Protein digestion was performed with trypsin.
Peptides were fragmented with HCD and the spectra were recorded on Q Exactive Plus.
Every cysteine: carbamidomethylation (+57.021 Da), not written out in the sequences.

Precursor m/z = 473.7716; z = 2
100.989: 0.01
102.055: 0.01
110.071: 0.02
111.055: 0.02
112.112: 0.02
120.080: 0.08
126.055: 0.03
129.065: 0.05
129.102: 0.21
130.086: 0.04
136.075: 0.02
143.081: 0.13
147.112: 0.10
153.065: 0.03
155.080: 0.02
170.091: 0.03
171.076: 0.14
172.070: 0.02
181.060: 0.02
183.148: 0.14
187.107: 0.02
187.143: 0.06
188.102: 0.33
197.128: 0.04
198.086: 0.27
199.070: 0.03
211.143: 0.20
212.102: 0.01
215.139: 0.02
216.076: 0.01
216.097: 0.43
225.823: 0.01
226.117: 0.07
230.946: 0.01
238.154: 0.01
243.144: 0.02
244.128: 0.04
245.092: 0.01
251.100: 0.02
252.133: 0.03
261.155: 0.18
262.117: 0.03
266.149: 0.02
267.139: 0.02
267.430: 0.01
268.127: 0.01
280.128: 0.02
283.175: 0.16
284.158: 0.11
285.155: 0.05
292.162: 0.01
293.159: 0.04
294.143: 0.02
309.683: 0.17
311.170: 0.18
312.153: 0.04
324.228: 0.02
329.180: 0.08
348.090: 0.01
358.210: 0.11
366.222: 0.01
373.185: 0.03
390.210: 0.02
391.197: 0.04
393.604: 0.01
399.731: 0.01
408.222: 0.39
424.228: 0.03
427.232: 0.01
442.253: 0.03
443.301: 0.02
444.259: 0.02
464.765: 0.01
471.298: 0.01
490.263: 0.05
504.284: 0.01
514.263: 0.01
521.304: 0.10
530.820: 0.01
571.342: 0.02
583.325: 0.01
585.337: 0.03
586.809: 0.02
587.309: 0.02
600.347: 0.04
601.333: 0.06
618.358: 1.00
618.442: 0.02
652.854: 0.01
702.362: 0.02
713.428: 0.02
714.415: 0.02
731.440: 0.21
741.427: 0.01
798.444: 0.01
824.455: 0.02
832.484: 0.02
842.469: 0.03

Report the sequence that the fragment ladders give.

Neutral precursor mass: 945.529 Da, from m/z 473.7716 at charge 2+.

From the C-terminus, the y series, with water plus one proton (19.018) as its origin:
y1 147.112: +128.094 = K
y2 261.155: +114.043 = N
y3 408.222: +147.067 = F
y4 521.304: +113.082 = L/I
y5 618.358: +97.054 = P
y6 731.440: +113.082 = L/I
y7 832.484: +101.044 = T
From the final y ion to the whole peptide (MH+): 114.05 = N

For the b series, read from the N-terminus and start from a proton (1.007):
b2 216.097: +215.090 = a gap consistent with N + T, or Q + S
b3 329.180: +113.083 = L/I

Answer: the peptide is NTLPIFNK, with calculated mass 945.528 Da. Telling L from I takes more than these masses.

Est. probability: 0.99
Peak annotations: 618.36 (y5), 216.10 (b2), 408.22 (y3), 188.10 (a2), 198.09 (b2-H2O), 129.10 (y1-H2O), 731.44 (y6), 211.14 (internal LP), 261.16 (y2), 311.17 (b3-H2O), 309.68 (y5^2), 183.15 (internal LP-CO), 358.21 (internal PIF), 147.11 (y1), 521.30 (y4), 120.08 (immonium F), 329.18 (b3), 601.33 (y5-NH3), 187.14 (internal TL-CO), 244.13 (y2-NH3), 197.13 (internal TL-H2O), 391.20 (y3-NH3), 312.15 (b3-NH3), 130.09 (y1-NH3), 262.12 (internal FN), 199.07 (b2-NH3), 215.14 (internal TL), 714.42 (y6-NH3), 324.23 (internal LPI), 243.14 (y2-H2O), 832.48 (y7), 390.21 (y3-H2O), 464.77 (p-H2O^2), 366.22 (y6^2)